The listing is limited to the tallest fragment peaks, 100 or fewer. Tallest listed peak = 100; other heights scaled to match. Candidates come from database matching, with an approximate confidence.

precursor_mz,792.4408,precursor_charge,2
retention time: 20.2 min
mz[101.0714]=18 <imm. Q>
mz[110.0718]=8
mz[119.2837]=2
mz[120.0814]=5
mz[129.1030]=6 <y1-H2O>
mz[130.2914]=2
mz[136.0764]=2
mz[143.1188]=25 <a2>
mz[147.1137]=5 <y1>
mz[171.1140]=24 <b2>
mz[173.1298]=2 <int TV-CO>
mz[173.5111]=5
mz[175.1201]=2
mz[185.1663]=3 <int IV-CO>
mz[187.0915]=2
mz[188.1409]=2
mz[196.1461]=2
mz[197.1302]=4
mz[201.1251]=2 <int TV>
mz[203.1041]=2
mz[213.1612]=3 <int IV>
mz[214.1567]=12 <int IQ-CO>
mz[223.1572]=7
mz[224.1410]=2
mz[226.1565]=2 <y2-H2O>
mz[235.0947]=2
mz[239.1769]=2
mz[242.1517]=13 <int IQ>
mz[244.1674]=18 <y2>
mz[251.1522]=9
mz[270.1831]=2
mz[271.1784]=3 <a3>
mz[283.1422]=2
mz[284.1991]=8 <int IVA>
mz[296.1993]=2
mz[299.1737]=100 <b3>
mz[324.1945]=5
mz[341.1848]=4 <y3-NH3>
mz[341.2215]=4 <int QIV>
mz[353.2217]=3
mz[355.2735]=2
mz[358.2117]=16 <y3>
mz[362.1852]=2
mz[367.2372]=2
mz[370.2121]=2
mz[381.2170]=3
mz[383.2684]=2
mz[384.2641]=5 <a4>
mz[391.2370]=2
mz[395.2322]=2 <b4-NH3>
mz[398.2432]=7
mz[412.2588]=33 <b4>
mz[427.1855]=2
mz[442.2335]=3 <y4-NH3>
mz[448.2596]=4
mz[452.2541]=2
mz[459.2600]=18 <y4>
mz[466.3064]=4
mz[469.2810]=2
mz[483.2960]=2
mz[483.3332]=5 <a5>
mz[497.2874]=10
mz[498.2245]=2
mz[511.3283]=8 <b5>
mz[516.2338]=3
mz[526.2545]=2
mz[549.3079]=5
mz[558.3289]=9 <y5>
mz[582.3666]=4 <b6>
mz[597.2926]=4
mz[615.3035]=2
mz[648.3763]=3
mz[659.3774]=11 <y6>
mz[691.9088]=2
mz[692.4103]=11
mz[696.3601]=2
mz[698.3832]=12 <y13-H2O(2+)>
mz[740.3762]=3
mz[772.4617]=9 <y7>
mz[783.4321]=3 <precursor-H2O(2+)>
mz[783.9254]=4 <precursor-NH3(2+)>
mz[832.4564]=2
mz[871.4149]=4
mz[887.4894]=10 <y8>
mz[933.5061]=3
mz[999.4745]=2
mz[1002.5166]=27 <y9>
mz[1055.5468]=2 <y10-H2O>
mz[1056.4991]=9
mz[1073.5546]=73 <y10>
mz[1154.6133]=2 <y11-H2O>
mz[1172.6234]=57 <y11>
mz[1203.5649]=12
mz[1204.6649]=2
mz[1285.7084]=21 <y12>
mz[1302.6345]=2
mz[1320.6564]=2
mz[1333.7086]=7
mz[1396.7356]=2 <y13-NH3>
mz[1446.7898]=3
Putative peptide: GIQIVADDLTVTNPK
Confidence in the match: secure
Mass error: +6.6 ppm | Matched intensity: 74% | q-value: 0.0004 | Species: Saccharomyces cerevisiae | Neutral mass: 1582.867 Da | Termini: one end was not made by the enzyme

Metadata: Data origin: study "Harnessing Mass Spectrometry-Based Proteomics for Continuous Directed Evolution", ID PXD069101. The sample was sourced from Saccharomyces cerevisiae. Sample conditions: method: nano C18 LC, Orbitrap Fusion DDA, label-free. The sample was digested using trypsin. Tandem mass spectra were obtained by HCD.